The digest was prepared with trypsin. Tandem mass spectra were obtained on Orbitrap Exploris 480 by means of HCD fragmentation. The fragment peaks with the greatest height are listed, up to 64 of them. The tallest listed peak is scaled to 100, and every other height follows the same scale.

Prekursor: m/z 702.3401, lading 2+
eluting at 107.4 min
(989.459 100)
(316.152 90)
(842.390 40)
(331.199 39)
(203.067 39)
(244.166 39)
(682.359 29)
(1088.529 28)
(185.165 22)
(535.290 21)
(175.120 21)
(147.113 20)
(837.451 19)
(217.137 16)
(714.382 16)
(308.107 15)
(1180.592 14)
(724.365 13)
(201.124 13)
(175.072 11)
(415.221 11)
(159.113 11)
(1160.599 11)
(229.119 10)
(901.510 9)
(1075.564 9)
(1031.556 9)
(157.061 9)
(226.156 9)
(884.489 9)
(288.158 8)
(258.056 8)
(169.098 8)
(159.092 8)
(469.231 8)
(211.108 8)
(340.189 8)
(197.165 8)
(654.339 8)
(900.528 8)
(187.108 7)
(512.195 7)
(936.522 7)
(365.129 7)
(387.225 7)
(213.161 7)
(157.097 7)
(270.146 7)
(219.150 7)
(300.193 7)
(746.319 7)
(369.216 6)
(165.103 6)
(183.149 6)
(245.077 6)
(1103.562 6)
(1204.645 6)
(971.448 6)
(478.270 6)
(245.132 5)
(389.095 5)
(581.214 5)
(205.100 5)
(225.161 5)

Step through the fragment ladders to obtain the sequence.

The precursor appears at m/z 702.3401 with charge 2+; its neutral mass is 1402.666 Da.

Take water plus a proton (19.018) as the start and read the y series from the C-terminus:
y1 147.113: +128.095 = K
y2 244.166: +97.053 = P
y3 331.199: +87.033 = S
y4 478.270: +147.071 = F
y5 535.290: +57.020 = G
y6 682.359: +147.069 = F
y7 842.390: +160.031 = C(+57.02)
y8 989.459: +147.069 = F
y9 1088.529: +99.070 = V
From the end of the y ladder to the whole peptide (MH+): 315.14 = an unread stretch

b-ion series, N-terminus onward, starting at 1.007 (a proton):
b2 203.067: +202.060 = a gap that fits A + M, or D + S (order open)
b3 316.152: +113.085 = L/I
b4 415.221: +99.069 = V

Reading, N- to C-terminus: <202.060>LVFC[+57.0215]FGFSPK (unresolved stretches are given as masses). L is written for L/I.

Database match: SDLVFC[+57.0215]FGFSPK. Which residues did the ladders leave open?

- SD: calculated 202.059, observed 202.060
Whole peptide: calculated 1402.659 Da, measured 1402.666.

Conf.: near certain
Peaks accounted for: 989.459 -> y8 | 316.152 -> b3 | 842.390 -> y7 | 331.199 -> y3 | 203.067 -> b2 | 244.166 -> y2 | 682.359 -> y6 | 1088.529 -> y9 | 185.165 -> internal LV-CO | 535.290 -> y5 | 147.113 -> y1 | 308.107 -> internal FC[+57.0215] | 201.124 -> internal DL-CO | 175.072 -> a2 | 415.221 -> b4 | 229.119 -> internal DL | 226.156 -> y2-H2O | 288.158 -> a3 | 512.195 -> internal FC[+57.0215]FG | 365.129 -> internal C[+57.0215]FG | 387.225 -> a4 | 213.161 -> internal LV | 971.448 -> y8-H2O | 478.270 -> y4 | 205.100 -> internal FG
Likely co-fragmented peptide: MIEFGLPALEER (2+, m/z 702.87): 175.120 -> y1 | 245.132 -> b2 | 714.382 -> y6 | 884.489 -> y8 | 1031.556 -> y9 | 1160.599 -> y10